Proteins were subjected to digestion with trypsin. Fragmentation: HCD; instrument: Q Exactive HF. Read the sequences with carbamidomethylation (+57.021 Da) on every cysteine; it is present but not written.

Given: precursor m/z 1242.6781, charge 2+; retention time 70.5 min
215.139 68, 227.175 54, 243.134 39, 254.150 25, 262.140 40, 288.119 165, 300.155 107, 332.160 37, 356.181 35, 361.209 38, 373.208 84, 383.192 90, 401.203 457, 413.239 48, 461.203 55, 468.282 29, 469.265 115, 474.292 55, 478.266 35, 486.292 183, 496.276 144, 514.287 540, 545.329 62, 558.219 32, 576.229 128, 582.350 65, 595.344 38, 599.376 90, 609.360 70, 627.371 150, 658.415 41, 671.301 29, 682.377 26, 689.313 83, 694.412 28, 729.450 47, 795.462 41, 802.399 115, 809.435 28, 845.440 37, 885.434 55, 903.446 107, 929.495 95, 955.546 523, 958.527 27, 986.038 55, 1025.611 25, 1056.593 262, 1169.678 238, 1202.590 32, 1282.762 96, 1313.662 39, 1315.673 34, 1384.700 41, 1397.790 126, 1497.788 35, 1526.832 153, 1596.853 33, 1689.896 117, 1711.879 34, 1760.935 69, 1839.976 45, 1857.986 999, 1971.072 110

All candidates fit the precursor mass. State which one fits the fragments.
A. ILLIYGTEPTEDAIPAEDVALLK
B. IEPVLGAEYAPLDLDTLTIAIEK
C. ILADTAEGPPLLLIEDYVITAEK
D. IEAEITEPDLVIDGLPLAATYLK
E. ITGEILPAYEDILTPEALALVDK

E, ITGEILPAYEDILTPEALALVDK. Matched b and y ions: 3 for A, 3 for B, 5 for C, 2 for D and 26 for E.

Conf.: very high
Fragment ions: 215.14 = b2, 227.18 = int(IL), 243.13 = int(EI), 254.15 = b3-18, 262.14 = y2, 288.12 = int(TGE), 300.16 = int(GEI), 332.16 = int(PAY), 361.21 = y3, 373.21 = a4, 383.19 = b4-18, 401.20 = b4, 413.24 = int(GEIL), 461.20 = int(PAYE), 474.29 = y4, 486.29 = a5, 496.28 = b5-18, 514.29 = b5, 545.33 = y5, 576.23 = int(PAYED), 595.34 = int(PEALAL), 599.38 = a6, 609.36 = b6-18, 627.37 = b6, 658.42 = y6, 689.31 = int(PAYEDI), 729.45 = y7, 795.46 = b8, 929.50 = y17^2, 955.55 = y9, 958.53 = b9, 986.04 = y18^2, 1056.59 = y10, 1169.68 = y11, 1202.59 = b11, 1282.76 = y12, 1315.67 = b12, 1397.79 = y13, 1526.83 = y14, 1689.90 = y15, 1760.94 = y16, 1839.98 = y17-18, 1857.99 = y17, 1971.07 = y18